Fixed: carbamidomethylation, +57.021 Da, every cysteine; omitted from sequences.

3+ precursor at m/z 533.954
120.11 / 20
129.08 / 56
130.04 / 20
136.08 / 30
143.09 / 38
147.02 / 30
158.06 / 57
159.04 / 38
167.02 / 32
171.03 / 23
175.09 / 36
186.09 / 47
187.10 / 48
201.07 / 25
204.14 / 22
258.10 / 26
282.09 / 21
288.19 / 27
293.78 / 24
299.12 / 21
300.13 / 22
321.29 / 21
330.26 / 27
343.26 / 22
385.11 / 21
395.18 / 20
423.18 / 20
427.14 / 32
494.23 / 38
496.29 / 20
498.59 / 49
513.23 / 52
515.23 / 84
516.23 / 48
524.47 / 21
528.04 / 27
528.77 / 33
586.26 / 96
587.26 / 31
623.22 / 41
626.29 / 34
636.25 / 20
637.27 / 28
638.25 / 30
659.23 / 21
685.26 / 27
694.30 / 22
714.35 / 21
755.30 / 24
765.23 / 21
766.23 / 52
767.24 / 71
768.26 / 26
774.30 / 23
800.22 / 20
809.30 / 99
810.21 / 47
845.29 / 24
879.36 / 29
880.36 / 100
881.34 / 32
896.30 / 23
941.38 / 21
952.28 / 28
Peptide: RLDQLEADNKELR
P(correct): 99%
PTMs: none | Calculated mass: 1598.8376 Da | Matched intensity: 18% | Bonds covered: 8 of 12 | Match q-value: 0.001 | Protein: Elongation factor 1-delta (A0A913WZJ5) | Species: Exaiptasia diaphana | Precursor neutral mass: 1598.840 Da | Residues the ladder does not order: R1-D3, N9-E11
Peak assignments: 129.08 = a(1)+ | 513.23 = b(4)+ | 175.09 = y(1)+ | 626.29 = b(5)+ | 288.19 = y(2)+ | 330.26 = y(5)++ | 845.29 = y(7)+ | 755.30 = b(6)+ | 774.30 = y(6)+ | 659.23 = y(5)+ | 941.38 = b(8)+ | 385.11 = b(3)+ | 496.29 = b(4)-NH3+ | 423.18 = y(7)++

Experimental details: Origin (species): Exaiptasia diaphana. Conditions of this sample: material: host tissue fraction (symbionts removed). The sample was digested using trypsin. MS instrument: Orbitrap Fusion Lumos | fragmentation: HCD. Fragment m/z values are accurate only to about 0.5.